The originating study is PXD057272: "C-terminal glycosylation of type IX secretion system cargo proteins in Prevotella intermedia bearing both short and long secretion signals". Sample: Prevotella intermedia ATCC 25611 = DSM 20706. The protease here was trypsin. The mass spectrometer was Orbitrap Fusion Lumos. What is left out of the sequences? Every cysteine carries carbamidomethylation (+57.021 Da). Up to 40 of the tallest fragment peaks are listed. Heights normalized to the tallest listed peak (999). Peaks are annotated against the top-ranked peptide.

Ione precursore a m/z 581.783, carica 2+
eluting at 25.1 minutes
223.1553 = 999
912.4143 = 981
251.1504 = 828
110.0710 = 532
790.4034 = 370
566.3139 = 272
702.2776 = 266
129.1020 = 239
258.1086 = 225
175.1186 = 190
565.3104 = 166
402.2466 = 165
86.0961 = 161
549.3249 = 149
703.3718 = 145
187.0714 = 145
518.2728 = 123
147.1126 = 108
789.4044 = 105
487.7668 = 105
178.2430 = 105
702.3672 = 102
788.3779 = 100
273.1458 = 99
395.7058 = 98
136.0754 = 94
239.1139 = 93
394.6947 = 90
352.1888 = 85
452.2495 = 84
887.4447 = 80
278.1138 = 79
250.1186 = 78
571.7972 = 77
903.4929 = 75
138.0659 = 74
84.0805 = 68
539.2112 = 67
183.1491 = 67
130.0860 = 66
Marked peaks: 223.1553: a2; 912.4143: y7; 251.1504: b2; 110.0710: imm(H); 702.2776: y5; 129.1020: y1-H2O; 86.0961: imm(L/I); 147.1126: y1; 136.0754: imm(Y); 278.1138: YN internal; 250.1186: YN-CO internal; 84.0805: imm(K-NH3); 539.2112: y4; 130.0860: y1-NH3
Potential peptides:
* HLPIYNM(+31.99)DK	85%
* something else	15%
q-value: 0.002
Observed mass: 1161.551 Da